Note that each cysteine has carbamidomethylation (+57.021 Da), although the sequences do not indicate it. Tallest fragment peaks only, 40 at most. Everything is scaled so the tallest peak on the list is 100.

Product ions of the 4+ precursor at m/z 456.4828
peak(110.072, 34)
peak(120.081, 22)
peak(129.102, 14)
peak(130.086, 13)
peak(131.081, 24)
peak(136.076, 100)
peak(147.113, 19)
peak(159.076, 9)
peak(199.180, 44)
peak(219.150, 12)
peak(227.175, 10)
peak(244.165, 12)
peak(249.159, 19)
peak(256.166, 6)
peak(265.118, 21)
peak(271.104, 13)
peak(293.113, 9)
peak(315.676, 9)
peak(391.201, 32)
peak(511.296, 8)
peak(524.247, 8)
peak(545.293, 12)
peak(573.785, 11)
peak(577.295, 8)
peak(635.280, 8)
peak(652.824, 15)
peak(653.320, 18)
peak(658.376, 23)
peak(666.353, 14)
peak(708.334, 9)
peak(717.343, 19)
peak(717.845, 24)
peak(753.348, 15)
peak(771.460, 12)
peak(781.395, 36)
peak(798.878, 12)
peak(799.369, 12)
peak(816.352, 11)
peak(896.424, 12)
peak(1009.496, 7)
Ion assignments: {"y2+": 271.104, "y6+": 781.395, "y6++": 391.201, "y7+": 896.424, "y9++": 573.785, "y11++": 652.824, "y12++": 717.343, "y13++": 798.878, "b2+": 227.175, "y12-H2O++": 708.334, "a2+": 199.180, "int. GT-CO": 131.081, "int. GT": 159.076, "int. YE-CO": 265.118, "int. YE": 293.113, "int. PERK": 511.296, "imm. H": 110.072, "imm. Y": 136.076, "y11++ isotope": 653.320, "y12++ isotope": 717.845}
Likeliest peptide: ILYEGTHLDPERKHN(+0.98) 0.99
Mods: deamidation on N15 | Monoisotopic mass: 1821.9010 Da | Error: +0.6 ppm | Share of listed intensity explained: 64% | Bond coverage: 7 of 14 | From protein: Cytochrome c oxidase assembly protein COX20, mitochondrial (COX20, Q5RI15) | Location: 99-113 | Taxon: Homo sapiens | Observed mass: 1821.902 Da | Order not shown by the fragments: G5-T6, H7-L8, P10-K13, H14-N15

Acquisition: Sample from Homo sapiens. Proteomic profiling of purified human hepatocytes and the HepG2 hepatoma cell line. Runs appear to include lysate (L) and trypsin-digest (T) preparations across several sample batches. Conditions of this sample: method: Q Exactive, LC-MS/MS. Fragmentation = HCD.